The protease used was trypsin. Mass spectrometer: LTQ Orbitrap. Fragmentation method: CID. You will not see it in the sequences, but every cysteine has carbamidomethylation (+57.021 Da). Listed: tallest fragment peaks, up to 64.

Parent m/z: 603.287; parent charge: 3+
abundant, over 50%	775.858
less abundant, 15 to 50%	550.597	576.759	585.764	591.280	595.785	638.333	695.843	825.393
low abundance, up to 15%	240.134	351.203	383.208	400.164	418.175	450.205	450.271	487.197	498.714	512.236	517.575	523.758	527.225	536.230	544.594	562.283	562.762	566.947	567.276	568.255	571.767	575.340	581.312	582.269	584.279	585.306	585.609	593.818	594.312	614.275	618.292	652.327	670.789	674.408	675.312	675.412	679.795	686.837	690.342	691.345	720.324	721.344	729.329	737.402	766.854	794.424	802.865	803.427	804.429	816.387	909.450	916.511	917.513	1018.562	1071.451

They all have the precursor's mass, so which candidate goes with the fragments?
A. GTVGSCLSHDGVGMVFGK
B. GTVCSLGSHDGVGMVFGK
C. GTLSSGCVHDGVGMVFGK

B, that is, GTVCSLGSHDGVGMVFGK. Count of matched b and y ions: 20 for A, 25 for B and 17 for C.

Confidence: 99%
Fragment assignments: 351.203 -> y3, 450.271 -> y4, 581.312 -> y5, 638.333 -> y6, 737.402 -> y7, 794.424 -> y8, 909.450 -> y9, 523.758 -> y10++, 567.276 -> y11++, 595.785 -> y12++, 652.327 -> y13++, 695.843 -> y14++, 775.858 -> y15++, 517.575 -> y15+++, 825.393 -> y16++, 550.597 -> y16+++, 584.279 -> y17+++, 418.175 -> b4, 618.292 -> b6, 675.312 -> b7, 450.205 -> b9++, 1071.451 -> b11, 536.230 -> b11++, 585.764 -> b12++, 614.275 -> b13++, 679.795 -> b14++, 729.329 -> b15++, 802.865 -> b16++, 686.837 -> y14-H2O++, 766.854 -> y15-H2O++, 816.387 -> y16-H2O++, 240.134 -> b3-H2O, 400.164 -> b4-H2O, 487.197 -> b5-H2O, 498.714 -> b10-H2O++, 527.225 -> b11-H2O++, 576.759 -> b12-H2O++, 670.789 -> b14-H2O++, 720.324 -> b15-H2O++